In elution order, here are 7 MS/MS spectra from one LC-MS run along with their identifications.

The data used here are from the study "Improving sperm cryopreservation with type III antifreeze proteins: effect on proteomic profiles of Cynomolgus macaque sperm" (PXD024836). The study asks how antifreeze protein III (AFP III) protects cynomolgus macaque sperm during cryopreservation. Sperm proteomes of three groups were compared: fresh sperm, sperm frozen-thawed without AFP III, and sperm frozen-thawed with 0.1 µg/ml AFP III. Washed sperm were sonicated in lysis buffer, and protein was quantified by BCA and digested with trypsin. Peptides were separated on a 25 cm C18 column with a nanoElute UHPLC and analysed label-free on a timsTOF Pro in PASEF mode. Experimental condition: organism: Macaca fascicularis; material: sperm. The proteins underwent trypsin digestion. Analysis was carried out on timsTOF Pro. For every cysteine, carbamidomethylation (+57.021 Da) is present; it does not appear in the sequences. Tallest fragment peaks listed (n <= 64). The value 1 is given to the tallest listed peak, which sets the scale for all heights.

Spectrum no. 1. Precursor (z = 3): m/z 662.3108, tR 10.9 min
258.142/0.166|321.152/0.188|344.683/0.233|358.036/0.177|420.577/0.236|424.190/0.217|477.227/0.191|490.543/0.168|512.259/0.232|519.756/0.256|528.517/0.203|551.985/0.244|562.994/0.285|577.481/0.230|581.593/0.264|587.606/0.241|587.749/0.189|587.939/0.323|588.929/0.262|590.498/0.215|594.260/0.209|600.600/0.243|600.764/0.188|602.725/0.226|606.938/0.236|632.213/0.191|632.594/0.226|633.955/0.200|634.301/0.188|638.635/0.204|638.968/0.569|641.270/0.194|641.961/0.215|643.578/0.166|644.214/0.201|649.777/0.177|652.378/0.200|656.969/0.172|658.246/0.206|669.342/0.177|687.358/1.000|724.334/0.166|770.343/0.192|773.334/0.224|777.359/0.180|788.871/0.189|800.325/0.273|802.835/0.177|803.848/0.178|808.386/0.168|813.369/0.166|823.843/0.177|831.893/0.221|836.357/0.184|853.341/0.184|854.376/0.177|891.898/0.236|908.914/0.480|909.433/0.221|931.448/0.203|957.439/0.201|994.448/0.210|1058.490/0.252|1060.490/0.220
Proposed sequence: APGPSTCQKENQPLDSQK
P(correct): 90%
Alternative assignments: none close
Modified residues: only the fixed ones
Assigned peaks: 258.142 y2-NH3, 477.227 y4, 638.635 y17 3+, 641.270 b12-NH3 2+, 649.777 b12 2+, 669.342 y6-H2O, 687.358 y6, 803.848 b15-NH3 2+, 831.893 y14 2+, 908.914 y16 2+, 957.439 y17 2+, 1058.490 y9

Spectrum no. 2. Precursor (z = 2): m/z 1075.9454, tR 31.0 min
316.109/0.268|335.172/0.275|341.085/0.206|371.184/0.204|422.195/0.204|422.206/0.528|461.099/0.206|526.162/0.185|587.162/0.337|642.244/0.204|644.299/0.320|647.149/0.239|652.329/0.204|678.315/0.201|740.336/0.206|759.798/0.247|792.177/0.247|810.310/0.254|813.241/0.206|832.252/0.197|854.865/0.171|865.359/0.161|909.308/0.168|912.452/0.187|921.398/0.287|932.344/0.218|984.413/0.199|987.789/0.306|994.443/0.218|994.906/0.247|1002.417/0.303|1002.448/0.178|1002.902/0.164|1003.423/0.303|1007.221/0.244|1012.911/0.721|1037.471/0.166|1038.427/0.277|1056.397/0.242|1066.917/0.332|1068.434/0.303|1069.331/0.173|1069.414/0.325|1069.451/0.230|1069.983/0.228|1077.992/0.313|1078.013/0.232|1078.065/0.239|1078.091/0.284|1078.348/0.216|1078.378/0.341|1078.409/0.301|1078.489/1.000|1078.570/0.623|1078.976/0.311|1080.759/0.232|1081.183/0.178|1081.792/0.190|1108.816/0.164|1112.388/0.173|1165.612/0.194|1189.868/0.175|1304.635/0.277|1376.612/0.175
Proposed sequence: GEEQCQDHQELDFISGMK
P(correct): 90%
Alternative assignments: none close
Modified residues: only the fixed ones
Assigned peaks: 316.109 b3, 335.172 y3, 422.206 y4, 644.299 y11-NH3 2+, 865.359 b14 2+, 1002.902 b17 2+, 1038.427 y17-H2O 2+, 1112.388 b9, 1304.635 y11

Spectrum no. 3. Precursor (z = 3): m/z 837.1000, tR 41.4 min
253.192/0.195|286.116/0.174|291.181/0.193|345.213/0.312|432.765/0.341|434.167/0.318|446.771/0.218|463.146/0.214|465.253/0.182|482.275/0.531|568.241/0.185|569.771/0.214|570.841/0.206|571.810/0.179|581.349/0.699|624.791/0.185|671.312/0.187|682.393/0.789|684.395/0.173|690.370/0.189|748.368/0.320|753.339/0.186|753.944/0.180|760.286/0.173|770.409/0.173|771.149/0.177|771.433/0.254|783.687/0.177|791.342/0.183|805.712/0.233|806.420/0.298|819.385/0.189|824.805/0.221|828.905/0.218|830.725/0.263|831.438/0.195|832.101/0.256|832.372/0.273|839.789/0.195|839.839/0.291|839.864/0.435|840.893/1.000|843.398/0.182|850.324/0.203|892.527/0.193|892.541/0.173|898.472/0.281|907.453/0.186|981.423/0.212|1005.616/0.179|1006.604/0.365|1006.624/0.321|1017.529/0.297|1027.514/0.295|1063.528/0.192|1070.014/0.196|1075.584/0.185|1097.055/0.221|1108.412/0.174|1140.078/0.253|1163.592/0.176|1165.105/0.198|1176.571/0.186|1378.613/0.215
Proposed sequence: AINLNRPILYGEQEESTVHIGR
P(correct): 90%
Alternative assignments: none close
Modified residues: none
Assigned peaks: 291.181 y5 2+, 446.771 b8 2+, 465.253 y4-NH3, 482.275 y4, 569.771 y10-NH3 2+, 581.349 y5, 671.312 y12 2+, 682.393 b6, 806.420 b14 2+, 831.438 precursor-NH3 3+, 892.541 b8, 898.472 y8, 1005.616 b9, 1027.514 y9, 1097.055 y19-H2O 2+

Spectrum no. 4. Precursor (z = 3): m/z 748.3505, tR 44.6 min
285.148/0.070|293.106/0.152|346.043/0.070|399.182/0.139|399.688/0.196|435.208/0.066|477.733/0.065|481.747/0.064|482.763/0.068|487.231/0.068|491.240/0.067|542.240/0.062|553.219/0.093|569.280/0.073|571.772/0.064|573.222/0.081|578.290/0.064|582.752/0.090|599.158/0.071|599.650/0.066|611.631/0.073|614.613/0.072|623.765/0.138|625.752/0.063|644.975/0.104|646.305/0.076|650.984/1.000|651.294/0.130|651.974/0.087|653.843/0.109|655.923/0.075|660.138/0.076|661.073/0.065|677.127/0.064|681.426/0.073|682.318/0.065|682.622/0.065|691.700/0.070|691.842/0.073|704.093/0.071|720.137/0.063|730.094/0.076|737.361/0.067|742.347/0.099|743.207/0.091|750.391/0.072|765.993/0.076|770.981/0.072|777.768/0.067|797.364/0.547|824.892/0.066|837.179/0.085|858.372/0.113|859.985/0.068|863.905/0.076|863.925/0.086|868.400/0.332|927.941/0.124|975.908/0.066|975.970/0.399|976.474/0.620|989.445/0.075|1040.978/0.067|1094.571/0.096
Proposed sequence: YEPETNQWTLIAPMHEQR
P(correct): 90%
Alternative assignments: none close
Modified residues: none
Assigned peaks: 293.106 b2, 399.182 y6 2+, 491.240 y8 2+, 569.280 y4, 650.984 y16 3+, 742.347 precursor-H2O 3+, 797.364 y6, 868.400 y7, 975.970 y16 2+, 976.474 y16 2+ iso1, 1094.571 y9

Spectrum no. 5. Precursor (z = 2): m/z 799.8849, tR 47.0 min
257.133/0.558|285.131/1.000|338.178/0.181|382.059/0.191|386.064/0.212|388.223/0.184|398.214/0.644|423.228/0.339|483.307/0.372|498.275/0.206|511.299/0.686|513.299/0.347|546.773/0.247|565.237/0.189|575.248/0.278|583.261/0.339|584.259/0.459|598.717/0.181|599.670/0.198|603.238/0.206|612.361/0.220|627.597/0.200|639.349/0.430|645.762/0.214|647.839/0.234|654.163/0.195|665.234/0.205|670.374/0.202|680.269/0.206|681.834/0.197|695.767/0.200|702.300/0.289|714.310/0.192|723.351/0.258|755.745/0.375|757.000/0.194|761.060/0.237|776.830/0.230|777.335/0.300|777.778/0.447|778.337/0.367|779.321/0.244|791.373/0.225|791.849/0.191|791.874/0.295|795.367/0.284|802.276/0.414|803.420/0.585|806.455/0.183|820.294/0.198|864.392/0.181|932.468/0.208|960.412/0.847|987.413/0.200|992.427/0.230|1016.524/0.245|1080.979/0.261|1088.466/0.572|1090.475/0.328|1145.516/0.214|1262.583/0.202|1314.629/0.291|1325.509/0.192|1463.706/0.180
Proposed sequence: HFIIQYVDNMYR
P(correct): 99%
Alternative assignments: none close
Modified residues: none
Assigned peaks: 257.133 a2, 285.131 b2, 338.178 y2, 398.214 b3, 511.299 b4, 583.261 y4, 639.349 b5, 680.269 y5-H2O, 791.373 precursor-NH3 2+, 791.874 precursor-NH3 2+ iso1, 960.412 y7, 1016.524 b8, 1088.466 y8, 1314.629 y10

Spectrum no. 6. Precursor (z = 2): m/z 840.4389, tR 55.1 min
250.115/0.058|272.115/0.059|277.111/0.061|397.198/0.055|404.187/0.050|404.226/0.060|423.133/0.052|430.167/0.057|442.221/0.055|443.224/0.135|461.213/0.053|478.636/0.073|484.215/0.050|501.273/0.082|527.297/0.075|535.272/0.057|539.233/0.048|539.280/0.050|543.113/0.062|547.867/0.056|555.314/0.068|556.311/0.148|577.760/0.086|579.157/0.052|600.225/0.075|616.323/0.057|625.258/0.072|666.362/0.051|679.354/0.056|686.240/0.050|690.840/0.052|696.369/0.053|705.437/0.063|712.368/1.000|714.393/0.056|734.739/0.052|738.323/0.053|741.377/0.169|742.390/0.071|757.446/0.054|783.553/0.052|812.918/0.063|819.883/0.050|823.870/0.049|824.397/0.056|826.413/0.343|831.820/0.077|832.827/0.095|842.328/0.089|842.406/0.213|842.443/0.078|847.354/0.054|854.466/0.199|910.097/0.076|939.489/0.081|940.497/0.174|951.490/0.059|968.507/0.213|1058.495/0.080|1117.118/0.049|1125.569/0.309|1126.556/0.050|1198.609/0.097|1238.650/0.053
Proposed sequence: GLAEALWLNPPNTGAR
P(correct): 90%
Alternative assignments: none close
Modified residues: none
Assigned peaks: 404.226 y4, 442.221 b5, 555.314 b6, 712.368 y7, 741.377 b7, 826.413 y8, 854.466 b8, 939.489 y9, 951.490 b9-NH3, 968.507 b9, 1125.569 y10, 1238.650 y11

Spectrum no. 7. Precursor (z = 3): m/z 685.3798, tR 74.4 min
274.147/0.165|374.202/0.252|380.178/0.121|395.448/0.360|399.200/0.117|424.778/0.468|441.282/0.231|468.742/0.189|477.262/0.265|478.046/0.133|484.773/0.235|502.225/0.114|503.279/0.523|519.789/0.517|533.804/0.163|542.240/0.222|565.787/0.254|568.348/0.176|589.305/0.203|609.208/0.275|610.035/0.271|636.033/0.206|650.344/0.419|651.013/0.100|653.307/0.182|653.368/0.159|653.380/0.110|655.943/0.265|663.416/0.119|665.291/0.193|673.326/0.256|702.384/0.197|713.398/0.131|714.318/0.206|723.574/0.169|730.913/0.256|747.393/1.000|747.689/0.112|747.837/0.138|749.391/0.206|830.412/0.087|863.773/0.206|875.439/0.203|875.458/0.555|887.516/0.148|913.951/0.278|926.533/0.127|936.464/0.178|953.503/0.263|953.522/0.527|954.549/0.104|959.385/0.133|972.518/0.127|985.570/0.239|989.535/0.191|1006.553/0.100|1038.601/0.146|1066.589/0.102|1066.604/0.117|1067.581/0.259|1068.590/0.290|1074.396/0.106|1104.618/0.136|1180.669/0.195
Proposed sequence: KGPNVVGPFGLLQPFADAVK
P(correct): 90%
Alternative assignments: none close
Modified residues: none
Assigned peaks: 374.202 y7 2+, 468.742 b10-NH3 2+, 477.262 b10 2+, 502.225 internal PFADA, 503.279 y5, 533.804 b11 2+, 650.344 y6, 653.368 y12 2+, 747.393 y7, 875.458 y8, 953.522 b10, 1038.601 a11, 1066.604 b11